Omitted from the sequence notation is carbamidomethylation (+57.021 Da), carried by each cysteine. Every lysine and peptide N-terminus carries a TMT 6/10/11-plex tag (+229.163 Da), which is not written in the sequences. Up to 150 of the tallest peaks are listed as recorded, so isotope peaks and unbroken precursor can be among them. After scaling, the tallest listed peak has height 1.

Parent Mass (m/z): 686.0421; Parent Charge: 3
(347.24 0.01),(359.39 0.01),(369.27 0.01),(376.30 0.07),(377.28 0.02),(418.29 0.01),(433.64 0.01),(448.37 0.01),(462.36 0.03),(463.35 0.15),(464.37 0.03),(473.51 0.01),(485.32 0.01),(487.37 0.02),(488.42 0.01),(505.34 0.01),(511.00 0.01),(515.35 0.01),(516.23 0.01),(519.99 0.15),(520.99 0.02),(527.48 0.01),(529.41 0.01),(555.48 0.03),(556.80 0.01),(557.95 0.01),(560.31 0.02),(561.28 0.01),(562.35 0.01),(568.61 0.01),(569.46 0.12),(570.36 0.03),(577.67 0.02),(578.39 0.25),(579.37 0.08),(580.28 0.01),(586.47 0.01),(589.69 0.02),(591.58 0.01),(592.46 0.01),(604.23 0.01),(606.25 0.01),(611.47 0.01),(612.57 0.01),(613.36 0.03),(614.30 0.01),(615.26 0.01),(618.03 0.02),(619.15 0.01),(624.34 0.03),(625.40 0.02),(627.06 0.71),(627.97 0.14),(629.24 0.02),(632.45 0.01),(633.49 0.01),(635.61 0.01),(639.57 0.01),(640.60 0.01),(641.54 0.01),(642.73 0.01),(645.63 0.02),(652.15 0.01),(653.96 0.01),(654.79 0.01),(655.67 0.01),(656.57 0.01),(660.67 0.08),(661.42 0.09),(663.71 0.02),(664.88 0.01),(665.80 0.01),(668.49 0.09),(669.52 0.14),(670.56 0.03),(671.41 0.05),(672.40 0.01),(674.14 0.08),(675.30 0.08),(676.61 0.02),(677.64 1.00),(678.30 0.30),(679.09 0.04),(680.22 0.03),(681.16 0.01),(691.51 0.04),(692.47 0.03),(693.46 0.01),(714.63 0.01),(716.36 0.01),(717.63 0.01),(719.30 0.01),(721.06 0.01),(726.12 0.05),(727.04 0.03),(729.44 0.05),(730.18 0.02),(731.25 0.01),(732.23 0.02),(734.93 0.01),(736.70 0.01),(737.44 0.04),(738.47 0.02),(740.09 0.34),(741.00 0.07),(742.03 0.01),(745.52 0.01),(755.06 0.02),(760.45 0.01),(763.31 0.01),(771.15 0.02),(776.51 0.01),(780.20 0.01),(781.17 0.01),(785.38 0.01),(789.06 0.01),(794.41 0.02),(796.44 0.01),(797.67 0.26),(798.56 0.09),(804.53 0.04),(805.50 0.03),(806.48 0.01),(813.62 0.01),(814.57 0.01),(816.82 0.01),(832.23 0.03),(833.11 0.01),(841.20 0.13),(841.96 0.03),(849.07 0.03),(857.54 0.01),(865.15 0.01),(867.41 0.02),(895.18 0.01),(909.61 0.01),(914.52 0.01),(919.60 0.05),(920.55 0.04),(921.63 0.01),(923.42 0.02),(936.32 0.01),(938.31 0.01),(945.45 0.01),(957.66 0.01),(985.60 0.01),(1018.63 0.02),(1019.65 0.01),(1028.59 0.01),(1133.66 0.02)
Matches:
  EQHLWDVDLLDSK (99%)
Molecular formula: C87[13C]8H148N20[15N]2O28
Monoisotopic mass: 2055.1043 Da
Precursor mass error: +0.1 ppm
Share of listed intensity explained: 42%
Bond coverage: 10 of 12
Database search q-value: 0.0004
Source protein: Rho GTPase-activating protein 7 (DLC1, Q96QB1)
Position in protein: 1388-1400
Taxon: Homo sapiens
Measured neutral mass: 2055.104 Da
Explained peaks: 376.30: y1, 463.35: y2, 578.39: y3, 691.51: y4, 804.53: y5, 919.60: y6, 1018.63: y7, 660.67: y9++, 624.34: b3, 737.44: b4, 462.36: b5++, 519.99: b6++, 569.46: b7++, 627.06: b8++, 740.09: b10++, 797.67: b11++, 841.20: b12++, 377.28: y1 isotope, 464.37: y2 isotope, 579.37: y3 isotope, 625.40: b3 isotope, 738.47: b4 isotope, 920.55: y6 isotope, 1019.65: y7 isotope

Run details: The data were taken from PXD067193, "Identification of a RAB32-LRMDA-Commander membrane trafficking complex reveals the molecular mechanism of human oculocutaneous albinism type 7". The sample was prepared from Homo sapiens. Conditions of this sample: material: GFP-trap pulldown from cultured cells; treatment: GFP-trap pull-down; method: TMT 10plex, high-pH fractionated, SPS-MS3, Proteome Discoverer result file. Digestion enzyme: trypsin. The experiment used CID for fragmentation. The fragment scans are low resolution (about ±0.5 m/z).